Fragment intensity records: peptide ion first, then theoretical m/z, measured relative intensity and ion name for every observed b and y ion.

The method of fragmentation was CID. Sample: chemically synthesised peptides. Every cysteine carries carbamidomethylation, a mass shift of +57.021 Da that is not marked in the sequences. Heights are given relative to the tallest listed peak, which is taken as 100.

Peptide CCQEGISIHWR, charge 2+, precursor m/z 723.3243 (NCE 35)
321.069	15% b2
361.198	37% y2
434.743	1% y7++
449.127	13% b3
498.257	80% y3
499.264	26% y8++
543.229	2% b9++
563.294	3% y9++
578.170	21% b4
611.341	25% y4
635.191	9% b5
636.268	4% b10++
643.309	9% y10++
698.373	100% y5
748.275	15% b6
811.457	12% y6
835.307	4% b7
868.479	62% y7
948.391	5% b8
997.521	29% y8
1085.450	28% b9
1125.580	23% y9
1271.530	11% b10

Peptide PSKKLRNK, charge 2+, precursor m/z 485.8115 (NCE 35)
185.092	14% b2
261.156	10% y2
313.187	43% b3
329.722	14% y5++
355.737	29% b6++
393.769	62% y6++
412.759	90% b7++
417.257	24% y3
437.285	71% y7++
441.282	19% b4
530.341	81% y4
554.366	10% b5
658.436	100% y5
710.467	14% b6
786.531	14% y6
824.510	14% b7
873.563	10% y7

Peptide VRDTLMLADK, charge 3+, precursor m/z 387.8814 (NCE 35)
147.113	3% y1
223.634	30% y4++
236.629	3% b4++
262.140	5% y2
289.154	66% y5++
293.171	42% b5++
333.177	53% y3
345.696	14% y6++
358.692	51% b6++
371.204	6% b3
415.234	46% b7++
446.261	100% y4
450.752	10% b8++
472.251	19% b4
508.266	4% b9++
531.784	4% y9++
577.301	76% y5
585.336	66% b5
716.376	19% b6

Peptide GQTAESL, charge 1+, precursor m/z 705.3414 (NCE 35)
219.134	2% y2
287.135	5% b3
348.177	6% y3
358.172	21% b4
419.214	8% y4
487.215	100% b5
520.261	56% y5
574.247	99% b6